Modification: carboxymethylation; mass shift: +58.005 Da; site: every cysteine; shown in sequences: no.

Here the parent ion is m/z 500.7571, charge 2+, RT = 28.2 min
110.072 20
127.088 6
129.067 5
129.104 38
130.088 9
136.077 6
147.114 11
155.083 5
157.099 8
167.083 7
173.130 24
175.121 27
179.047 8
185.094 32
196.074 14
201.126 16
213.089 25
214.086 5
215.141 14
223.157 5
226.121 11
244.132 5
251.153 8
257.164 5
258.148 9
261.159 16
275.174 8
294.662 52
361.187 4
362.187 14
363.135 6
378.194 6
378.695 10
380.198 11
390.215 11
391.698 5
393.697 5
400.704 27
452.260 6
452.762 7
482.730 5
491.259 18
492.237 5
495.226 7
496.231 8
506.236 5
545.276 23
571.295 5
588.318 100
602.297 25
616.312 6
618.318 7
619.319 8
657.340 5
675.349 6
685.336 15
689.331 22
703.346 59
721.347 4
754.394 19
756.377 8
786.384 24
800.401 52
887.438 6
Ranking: {"LSPS[Formyl]PTSQR": 0.90}
Molecular formula: C41H69N13O16 | Calculated mass: 999.4985 Da | Matched intensity: 51% | Stretches of unproven order: S7-Q8
Identified fragments:
int SP-CO: 157.099
int SP-H2O: 167.083
a2: 173.130
y1: 175.121
int SP: 185.094
b2: 201.126
int PS[Formyl]: 213.089
y5^2: 294.662
y3: 390.215
y7-H2O^2: 391.698
y7^2: 400.704
y4: 491.259
y5-NH3: 571.295
y5: 588.318
y6-H2O: 685.336
y6: 703.346
y7: 800.401
y8: 887.438

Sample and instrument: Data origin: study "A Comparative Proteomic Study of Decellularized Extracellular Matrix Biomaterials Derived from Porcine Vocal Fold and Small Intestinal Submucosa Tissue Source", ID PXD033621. Biological source: Sus scrofa. Recorded for this sample: material: small intestinal submucosa; treatment: decellularized (commercial). The proteins had been digested by trypsin. Which instrument? Orbitrap Fusion.